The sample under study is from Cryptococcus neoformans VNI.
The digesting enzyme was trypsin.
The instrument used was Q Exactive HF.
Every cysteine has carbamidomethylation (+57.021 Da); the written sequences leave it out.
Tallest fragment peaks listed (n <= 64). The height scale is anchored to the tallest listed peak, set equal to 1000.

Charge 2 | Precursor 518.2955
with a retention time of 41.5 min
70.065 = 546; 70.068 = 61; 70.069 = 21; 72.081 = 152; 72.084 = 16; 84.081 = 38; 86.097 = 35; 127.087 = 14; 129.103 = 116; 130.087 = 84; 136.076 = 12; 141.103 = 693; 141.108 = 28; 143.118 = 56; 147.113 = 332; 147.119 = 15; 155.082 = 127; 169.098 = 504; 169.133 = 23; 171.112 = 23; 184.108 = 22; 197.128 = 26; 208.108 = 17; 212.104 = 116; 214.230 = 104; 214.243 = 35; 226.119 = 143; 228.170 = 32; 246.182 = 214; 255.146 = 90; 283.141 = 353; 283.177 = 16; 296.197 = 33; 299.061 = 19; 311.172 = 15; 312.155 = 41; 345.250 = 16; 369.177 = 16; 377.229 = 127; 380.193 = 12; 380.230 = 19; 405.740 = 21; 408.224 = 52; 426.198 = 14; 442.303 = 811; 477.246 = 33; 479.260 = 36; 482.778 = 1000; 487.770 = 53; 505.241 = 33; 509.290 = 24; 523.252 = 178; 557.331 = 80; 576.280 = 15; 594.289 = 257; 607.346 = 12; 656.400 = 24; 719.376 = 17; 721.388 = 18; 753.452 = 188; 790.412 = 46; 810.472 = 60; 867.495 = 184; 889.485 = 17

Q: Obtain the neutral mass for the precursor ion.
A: First m/z − 1.00728, then × 2: 1034.576 Da.

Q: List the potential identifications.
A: APGGPVDPVVK
P(correct): 99%

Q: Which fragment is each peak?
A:
147.113,y1
246.182,y2
345.250,y3
442.303,y4
557.331,y5
656.400,y6
753.452,y7
377.229,y7++
810.472,y8
405.740,y8++
867.495,y9
482.778,y10++
169.098,b2
226.119,b3
283.141,b4
380.193,b5
479.260,b6
594.289,b7
790.412,b9
889.485,b10
129.103,y1-H2O
130.087,y1-NH3
228.170,y2-H2O
208.108,b3-H2O
576.280,b7-H2O
141.103,a2
255.146,a4
509.290,precursor-H2O++
127.087,int(PG-CO)
155.082,int(PG)
169.133,int(PV-CO)
197.128,int(PV)
212.104,int(PGG)
296.197,int(PVV)
311.172,int(GGPV)
312.155,int(PVD)
369.177,int(GPVD)
408.224,int(PGGPV)
523.252,int(PGGPVD)
607.346,int(PVDPVV)
70.065,immonium P
72.081,immonium V
84.081,immonium K-NH3

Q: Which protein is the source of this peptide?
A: Aldose reductase (CNAG_05521, J9VWX4), residues 206 to 216.